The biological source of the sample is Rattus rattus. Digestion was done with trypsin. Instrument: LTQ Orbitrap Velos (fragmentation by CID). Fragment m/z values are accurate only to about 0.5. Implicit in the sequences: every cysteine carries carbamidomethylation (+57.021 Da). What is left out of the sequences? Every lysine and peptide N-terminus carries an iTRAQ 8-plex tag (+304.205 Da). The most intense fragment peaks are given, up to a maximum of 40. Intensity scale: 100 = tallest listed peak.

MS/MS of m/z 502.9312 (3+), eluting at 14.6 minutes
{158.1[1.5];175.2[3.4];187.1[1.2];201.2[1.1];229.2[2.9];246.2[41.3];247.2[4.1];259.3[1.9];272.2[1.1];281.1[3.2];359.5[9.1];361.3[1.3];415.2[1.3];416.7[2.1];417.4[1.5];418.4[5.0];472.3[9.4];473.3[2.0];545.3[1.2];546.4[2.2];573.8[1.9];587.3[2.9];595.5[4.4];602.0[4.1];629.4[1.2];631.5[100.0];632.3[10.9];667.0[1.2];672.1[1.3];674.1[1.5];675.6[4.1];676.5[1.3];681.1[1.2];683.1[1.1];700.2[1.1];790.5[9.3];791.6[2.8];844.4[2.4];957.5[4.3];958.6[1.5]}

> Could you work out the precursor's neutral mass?
In daltons, 1505.772, from (m/z − 1.00728) × 3.

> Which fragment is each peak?
175.2 -> y1+; 246.2 -> y2+; 359.5 -> y6++; 416.7 -> y7++; 418.4 -> b1+; 546.4 -> b2+; 675.6 -> b3+; 790.5 -> b4+; 631.5 -> b8++; 229.2 -> y2-NH3+; 472.3 -> y8-H2O++; 676.5 -> b3+ iso1; 791.6 -> b4+ iso1

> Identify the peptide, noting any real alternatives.
LQEDAERDAR
ID confidence: 99%

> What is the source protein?
Guanine nucleotide-binding protein G(t) subunit alpha-3 (Gnat3, P29348, Rattus norvegicus), residues 23 to 32.

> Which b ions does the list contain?
b1, b2, b3, b4 and b8.

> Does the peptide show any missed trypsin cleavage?
1, namely after R7.